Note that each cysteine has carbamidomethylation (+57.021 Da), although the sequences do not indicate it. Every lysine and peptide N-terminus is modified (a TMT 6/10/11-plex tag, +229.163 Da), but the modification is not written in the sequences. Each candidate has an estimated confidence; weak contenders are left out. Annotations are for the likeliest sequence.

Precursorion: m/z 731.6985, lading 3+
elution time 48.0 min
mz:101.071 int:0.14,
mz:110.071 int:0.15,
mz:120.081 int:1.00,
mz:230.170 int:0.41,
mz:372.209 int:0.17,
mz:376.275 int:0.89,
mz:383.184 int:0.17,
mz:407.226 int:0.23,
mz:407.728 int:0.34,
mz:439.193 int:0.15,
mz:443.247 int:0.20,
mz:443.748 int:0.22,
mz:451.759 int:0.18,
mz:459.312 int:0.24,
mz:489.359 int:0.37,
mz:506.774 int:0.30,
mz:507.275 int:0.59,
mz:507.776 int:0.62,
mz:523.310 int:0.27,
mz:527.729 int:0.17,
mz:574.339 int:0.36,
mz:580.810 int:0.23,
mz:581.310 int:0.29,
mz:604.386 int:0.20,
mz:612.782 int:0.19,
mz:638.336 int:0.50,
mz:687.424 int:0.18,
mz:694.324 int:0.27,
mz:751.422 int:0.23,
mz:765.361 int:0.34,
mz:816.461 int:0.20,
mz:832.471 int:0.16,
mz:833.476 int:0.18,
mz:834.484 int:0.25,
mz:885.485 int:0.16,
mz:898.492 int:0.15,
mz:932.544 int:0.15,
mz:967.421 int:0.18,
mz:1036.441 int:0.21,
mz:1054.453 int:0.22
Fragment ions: [(376.275, "y1 +K"), (523.310, "y2 +M[Oxidation]"), (638.336, "y3 +D"), (751.422, "y4 +L"), (898.492, "y5 +F"), (694.324, "b4"), (765.361, "b5 +A"), (967.421, "b7 +SD"), (1054.453, "b8 +S"), (459.312, "y2-CH4SO"), (574.339, "y3-CH4SO"), (687.424, "y4-CH4SO"), (1036.441, "b8-H2O"), (120.081, "Imm-F"), (230.170, "tag ion")]
Candidate: EN[Deamidated]GYASDSLGAFLDM[Oxidation]K (confidence 0.95)
Intensity explained: 48%
Cleavages seen: 9 of 15
Neutral mass: 2192.074 Da
Stretches of unproven order: E1-Y4, S6-D7, L9-A11

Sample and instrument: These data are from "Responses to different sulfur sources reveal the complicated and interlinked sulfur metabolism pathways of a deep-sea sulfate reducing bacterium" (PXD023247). The biological material was derived from Oceanidesulfovibrio marinus. Experimental condition: run type: fraction series; strain: CS1; material: cells. Proteolytic enzyme: trypsin. The peptide ions were fragmented by HCD; the mass spectrometer was Q Exactive Plus.